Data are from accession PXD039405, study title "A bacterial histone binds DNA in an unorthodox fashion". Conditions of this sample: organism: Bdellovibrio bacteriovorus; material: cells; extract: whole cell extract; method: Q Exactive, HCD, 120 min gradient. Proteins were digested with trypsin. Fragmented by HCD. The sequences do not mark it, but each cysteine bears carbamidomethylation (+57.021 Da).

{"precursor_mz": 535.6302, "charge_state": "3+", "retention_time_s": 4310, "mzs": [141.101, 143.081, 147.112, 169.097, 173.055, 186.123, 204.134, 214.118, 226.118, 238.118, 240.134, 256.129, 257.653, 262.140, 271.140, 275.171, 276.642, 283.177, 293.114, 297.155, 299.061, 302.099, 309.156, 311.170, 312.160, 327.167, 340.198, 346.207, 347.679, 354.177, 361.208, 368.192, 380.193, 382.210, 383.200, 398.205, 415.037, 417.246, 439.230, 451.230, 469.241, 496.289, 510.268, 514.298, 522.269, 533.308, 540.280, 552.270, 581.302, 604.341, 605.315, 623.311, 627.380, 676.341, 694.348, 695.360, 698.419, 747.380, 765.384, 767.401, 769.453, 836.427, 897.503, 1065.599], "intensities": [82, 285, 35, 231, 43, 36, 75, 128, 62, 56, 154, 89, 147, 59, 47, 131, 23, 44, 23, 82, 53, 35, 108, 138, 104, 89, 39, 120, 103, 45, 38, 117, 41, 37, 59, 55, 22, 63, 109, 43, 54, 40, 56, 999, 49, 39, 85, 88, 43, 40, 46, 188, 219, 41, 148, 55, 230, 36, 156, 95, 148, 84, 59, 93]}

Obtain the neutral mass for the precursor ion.
The value is 1603.869 Da, the product of (m/z − 1.00728) and 3.

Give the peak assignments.
- 514.298: y6
- 143.081: b2
- 169.097: int(AP)
- 698.419: y8
- 627.380: y7
- 765.384: b10
- 240.134: int(AAP)
- 769.453: y9
- 257.653: y6++
- 311.170: b4
- 275.171: y3
- 214.118: b3
- 346.207: y4
- 368.192: int(PAGAA)
- 439.230: int(PAGAAA)
- 1065.599: y13
- 327.167: int(APAS)
- 256.129: int(PAS)
- 540.280: b7
- 836.427: b11
- 141.101: int(AP-CO)
- 297.155: int(APAG)
- 204.134: y2
- 417.246: y5
- 226.118: int(PAG)
- 897.503: y11
- 238.118: int(PAS-H2O)
- 469.241: b6
- 522.269: b7-H2O
- 271.140: int(AGAA)
- 283.177: a4
- 451.230: b6-H2O
- 533.308: y13++
- 382.210: b5
- 747.380: b10-H2O
- 186.123: a3
- 147.112: y1

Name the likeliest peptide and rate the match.
AAAPASAPAGAAALPAAAGK - secure

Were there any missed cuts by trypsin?
Zero missed sites.

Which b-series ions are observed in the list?
b2, b3, b4, b5, b6, b7, b10 and b11.

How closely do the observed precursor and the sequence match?
Computed m/z 535.6300, giving +0.4 ppm error.

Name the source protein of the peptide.
Dihydrolipoyllysine-residue succinyltransferase component of 2-oxoglutarate dehydrogenase complex (sucB, Q6MJP1, Bdellovibrio bacteriovorus), residues 97 to 116.